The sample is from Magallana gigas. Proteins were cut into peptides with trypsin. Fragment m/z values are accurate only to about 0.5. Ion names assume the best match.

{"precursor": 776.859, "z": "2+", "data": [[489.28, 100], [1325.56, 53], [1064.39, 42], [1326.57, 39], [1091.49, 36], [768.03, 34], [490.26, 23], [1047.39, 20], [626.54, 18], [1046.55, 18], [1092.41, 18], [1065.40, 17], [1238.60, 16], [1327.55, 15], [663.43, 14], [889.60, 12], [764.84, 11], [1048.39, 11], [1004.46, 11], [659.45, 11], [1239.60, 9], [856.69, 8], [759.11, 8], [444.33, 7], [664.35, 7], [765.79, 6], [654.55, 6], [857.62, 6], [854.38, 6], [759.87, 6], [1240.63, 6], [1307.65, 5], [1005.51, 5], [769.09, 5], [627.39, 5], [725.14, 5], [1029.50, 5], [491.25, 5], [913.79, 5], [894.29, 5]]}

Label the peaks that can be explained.
ion	m/z
y5	489.28
y7	659.45
y9	889.60
y10	1004.46
y11	1091.49
y12	1238.60
y13	1325.56
y13^2	663.43
b6	664.35
b8	894.29
b10	1064.39
y13-H2O	1307.65
b4-H2O	444.33
b10-H2O	1046.55
b10-NH3	1047.39
precursor-H2O^2	768.03
y5 iso1	490.26
y10 iso1	1005.51
b10-NH3 iso1	1048.39
b10 iso1	1065.40
y11 iso1	1092.41
y12 iso1	1239.60
y13 iso1	1326.57

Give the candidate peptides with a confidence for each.
NISFSDDDGLPSGTK
Certainty: near certain

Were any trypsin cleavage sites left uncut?
Count: 0.

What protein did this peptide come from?
PIPK domain-containing protein (A0A8W8P2D9), residues 536 to 550 (other genes whose proteins hold it: 3).